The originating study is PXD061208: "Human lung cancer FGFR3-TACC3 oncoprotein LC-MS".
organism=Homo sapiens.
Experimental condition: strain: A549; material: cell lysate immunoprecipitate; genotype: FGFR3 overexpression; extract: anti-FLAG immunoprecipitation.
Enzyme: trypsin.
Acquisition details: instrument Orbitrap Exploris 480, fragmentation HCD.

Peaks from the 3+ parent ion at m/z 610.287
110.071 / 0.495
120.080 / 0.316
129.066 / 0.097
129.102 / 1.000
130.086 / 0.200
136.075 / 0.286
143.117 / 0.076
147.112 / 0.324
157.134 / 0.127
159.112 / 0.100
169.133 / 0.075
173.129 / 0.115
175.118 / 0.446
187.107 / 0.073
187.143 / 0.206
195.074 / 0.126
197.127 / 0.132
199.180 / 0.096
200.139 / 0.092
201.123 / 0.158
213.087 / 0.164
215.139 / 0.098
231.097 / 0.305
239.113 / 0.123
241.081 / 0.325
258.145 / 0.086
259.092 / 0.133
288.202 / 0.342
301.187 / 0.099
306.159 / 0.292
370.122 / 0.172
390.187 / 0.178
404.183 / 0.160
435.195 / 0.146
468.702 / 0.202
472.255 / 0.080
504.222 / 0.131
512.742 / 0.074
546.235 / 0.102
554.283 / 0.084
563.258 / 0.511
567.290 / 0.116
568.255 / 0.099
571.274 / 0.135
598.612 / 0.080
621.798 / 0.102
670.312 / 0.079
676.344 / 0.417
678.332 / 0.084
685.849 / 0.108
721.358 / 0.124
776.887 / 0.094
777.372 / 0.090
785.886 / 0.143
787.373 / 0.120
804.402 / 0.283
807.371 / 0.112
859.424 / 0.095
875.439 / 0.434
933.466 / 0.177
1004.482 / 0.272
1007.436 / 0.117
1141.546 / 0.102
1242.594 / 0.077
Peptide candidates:
- EEEAKTHEAQIQEMR [99%]
Molecular formula: C74H121N23O29S | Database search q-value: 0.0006 | Protein: Myosin-9 (MYH9, P35579) | Location: 1177-1191 | Cleavage: one end was not made by the enzyme
Identified fragments:
y1: 175.118
y2: 306.159
y4: 563.258
y5: 676.344
y6: 804.402
y7: 875.439
y8: 1004.482
y9: 1141.546
y9^2: 571.274
y10: 1242.594
y10^2: 621.798
y11^2: 685.849
y12^2: 721.358
y13^2: 785.886
b2: 259.092
y4-NH3: 546.235
y6-NH3: 787.373
y13-H2O^2: 776.887
y13-NH3^2: 777.372
b2-H2O: 241.081
b3-H2O: 370.122
b7-H2O^2: 404.183
b8-H2O^2: 468.702
b9-H2O: 1007.436
b9-H2O^2: 504.222
b10-H2O^2: 568.255
a2: 231.097
internal AK: 200.139
internal TH: 239.113
internal AKT: 301.187
imm H: 110.071